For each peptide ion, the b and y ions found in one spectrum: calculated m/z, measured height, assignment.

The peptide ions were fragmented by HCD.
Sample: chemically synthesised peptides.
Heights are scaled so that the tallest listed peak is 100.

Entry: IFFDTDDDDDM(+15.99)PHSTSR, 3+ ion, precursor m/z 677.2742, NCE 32
#1 175.119, 22% (y1)
#2 261.160, 64% (b2)
#3 294.148, 7% (y5++)
#4 342.675, 9% (y6++)
#5 363.199, 23% (y3)
#6 416.193, 5% (y7++)
#7 450.231, 62% (y4)
#8 473.706, 9% (y8++)
#9 531.219, 10% (y9++)
#10 587.290, 17% (y5)
#11 588.733, 21% (y10++)
#12 646.246, 22% (y11++)
#13 684.342, 100% (y6)
#14 703.760, 18% (y12++)
#15 754.284, 24% (y13++)
#16 811.797, 23% (y14++)
#17 831.378, 16% (y7)
#18 885.331, 23% (y15++)
#19 946.405, 9% (y8)
#20 958.866, 4% (y16++)
#21 1061.432, 7% (y9)
#22 1176.459, 6% (y10)
#23 1291.486, 4% (y11)
#24 1622.587, 3% (y14)

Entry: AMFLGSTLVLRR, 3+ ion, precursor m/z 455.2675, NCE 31
#1 175.119, 10% (y1)
#2 203.085, 10% (b2)
#3 350.153, 3% (b3)
#4 379.256, 1% (y6++)
#5 422.772, 3% (y7++)
#6 444.304, 1% (y3)
#7 451.283, 46% (y8++)
#8 507.825, 42% (y9++)
#9 543.373, 2% (y4)
#10 581.359, 100% (y10++)
#11 646.879, 7% (y11++)
#12 901.558, 2% (y8)

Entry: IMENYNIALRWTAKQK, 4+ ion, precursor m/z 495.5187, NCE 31
#1 147.113, 28% (y1)
#2 245.132, 17% (b2)
#3 275.171, 10% (y2)
#4 367.889, 4% (y9+++)
#5 374.174, 6% (b3)
#6 405.584, 4% (y10+++)
#7 459.269, 8% (y7++)
#8 474.303, 5% (y4)
#9 488.217, 12% (b4)
#10 515.811, 34% (y8++)
#11 551.330, 100% (y9++)
#12 575.351, 11% (y5)
#13 607.872, 43% (y10++)
#14 622.661, 6% (y15+++)
#15 651.281, 5% (b5)
#16 664.893, 43% (y11++)
#17 746.425, 26% (y12++)
#18 765.324, 7% (b6)
#19 803.447, 28% (y13++)
#20 867.968, 17% (y14++)

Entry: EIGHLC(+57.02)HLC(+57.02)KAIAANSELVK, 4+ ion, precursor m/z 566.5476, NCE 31
#1 147.113, 60% (y1)
#2 243.134, 15% (b2)
#3 246.181, 34% (y2)
#4 359.265, 29% (y3)
#5 424.198, 3% (b7++)
#6 437.214, 4% (b4)
#7 488.308, 23% (y4)
#8 518.620, 2% (y14+++)
#9 550.298, 7% (b5)
#10 571.964, 4% (y15+++)
#11 575.340, 72% (y5)
#12 624.802, 3% (b10++)
#13 655.345, 12% (y17+++)
#14 660.321, 25% (b11++)
#15 673.336, 7% (b18+++)
#16 674.352, 40% (y18+++)
#17 689.383, 100% (y6)
#18 708.898, 13% (y13++)
#19 752.382, 9% (b13++)
#20 760.420, 85% (y7)
#21 777.427, 8% (y14++)
#22 831.457, 76% (y8)
#23 847.388, 3% (b7)
#24 857.442, 4% (y15++)
#25 888.438, 6% (b16++)
#26 913.984, 12% (y16++)
#27 944.541, 19% (y9)
#28 960.472, 3% (b8)
#29 1015.578, 12% (y10)
#30 1120.503, 7% (b9)

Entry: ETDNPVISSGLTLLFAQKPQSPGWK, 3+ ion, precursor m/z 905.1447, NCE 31
#1 147.113, 19% (y1)
#2 231.098, 7% (b2)
#3 333.192, 7% (y2)
#4 460.167, 10% (b4)
#5 487.266, 54% (y4)
#6 574.298, 16% (y5)
#7 637.338, 19% (y11++)
#8 656.289, 9% (b6)
#9 693.880, 12% (y12++)
#10 750.422, 7% (y13++)
#11 799.410, 100% (y7)
#12 800.946, 16% (y14++)
#13 857.488, 9% (y15++)
#14 885.999, 24% (y16++)
#15 927.505, 40% (y8)
#16 929.515, 22% (y17++)
#17 973.031, 71% (y18++)
#18 1029.573, 50% (y19++)
#19 1055.563, 19% (y9)
#20 1079.107, 15% (y20++)
#21 1126.600, 46% (y10)
#22 1127.633, 71% (y21++)
#23 1273.669, 68% (y11)
#24 1386.753, 40% (y12)
#25 1499.837, 13% (y13)
#26 1600.885, 12% (y14)

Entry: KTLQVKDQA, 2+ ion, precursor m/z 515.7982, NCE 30
#1 218.114, 21% (y2)
#2 230.150, 37% (b2)
#3 343.234, 26% (b3)
#4 401.227, 21% (y7++)
#5 407.245, 26% (b7++)
#6 461.235, 68% (y4)
#7 471.274, 42% (b8++)
#8 560.304, 74% (y5)
#9 570.361, 63% (b5)
#10 688.362, 37% (y6)
#11 801.446, 100% (y7)
#12 813.483, 58% (b7)
#13 902.494, 79% (y8)

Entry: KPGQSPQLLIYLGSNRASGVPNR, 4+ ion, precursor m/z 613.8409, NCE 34
#1 175.119, 10% (y1)
#2 362.193, 2% (b7++)
#3 386.215, 5% (y3)
#4 411.235, 1% (b4)
#5 418.735, 3% (b8++)
#6 475.277, 2% (b9++)
#7 485.762, 2% (y9++)
#8 498.267, 4% (b5)
#9 529.279, 6% (y10++)
#10 531.819, 1% (b10++)
#11 542.305, 1% (y5)
#12 557.789, 53% (y11++)
#13 577.328, 1% (y16+++)
#14 613.351, 17% (b11++)
#15 614.331, 100% (y12++)
#16 629.337, 3% (y6)
#17 695.863, 61% (y13++)
#18 700.374, 4% (y7)
#19 723.378, 10% (b7)
#20 752.405, 34% (y14++)
#21 808.947, 9% (y15++)
#22 836.462, 11% (b8)
#23 865.489, 3% (y16++)
#24 949.547, 10% (b9)
#25 1062.631, 4% (b10)
#26 1225.694, 1% (b11)

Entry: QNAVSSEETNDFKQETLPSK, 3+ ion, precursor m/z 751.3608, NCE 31
#1 147.113, 11% (y1)
#2 234.145, 14% (y2)
#3 243.109, 19% (b2)
#4 314.146, 20% (b3)
#5 331.198, 100% (y3)
#6 444.282, 12% (y4)
#7 465.766, 2% (y8++)
#8 539.301, 6% (y9++)
#9 545.329, 9% (y5)
#10 653.836, 2% (y11++)
#11 674.372, 6% (y6)
#12 704.359, 13% (y12++)
#13 768.881, 12% (y13++)
#14 802.430, 12% (y7)
#15 833.402, 11% (y14++)
#16 876.918, 28% (y15++)
#17 920.434, 89% (y16++)
#18 930.525, 9% (y8)
#19 961.442, 2% (b17++)
#20 969.968, 18% (y17++)
#21 1005.487, 13% (y18++)
#22 1077.594, 9% (y9)
#23 1192.621, 2% (y10)
#24 1306.664, 5% (y11)
#25 1407.711, 5% (y12)

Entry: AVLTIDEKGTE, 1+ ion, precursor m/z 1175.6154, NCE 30
#1 171.113, 31% (b2)
#2 284.197, 45% (b3)
#3 385.245, 100% (b4)
#4 434.225, 99% (y4)
#5 498.329, 11% (b5)
#6 563.267, 49% (y5)
#7 613.356, 20% (b6)
#8 678.294, 50% (y6)
#9 742.398, 13% (b7)
#10 791.378, 21% (y7)
#11 892.426, 26% (y8)
#12 927.515, 43% (b9)
#13 1005.510, 13% (y9)
#14 1028.562, 23% (b10)

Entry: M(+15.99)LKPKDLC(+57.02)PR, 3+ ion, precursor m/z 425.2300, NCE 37
#1 136.589, 2% (y2++)
#2 175.119, 51% (y1)
#3 216.605, 2% (y3++)
#4 261.127, 6% (b2)
#5 272.172, 76% (y2)
#6 273.147, 1% (y4++)
#7 365.202, 2% (b6++)
#8 389.222, 1% (b3)
#9 394.708, 17% (y6++)
#10 432.202, 70% (y3)
#11 443.234, 45% (y7++)
#12 507.282, 12% (y8++)
#13 545.286, 100% (y4)
#14 660.313, 99% (y5)
#15 729.396, 3% (b6)
#16 788.408, 41% (y6)
#17 885.461, 49% (y7)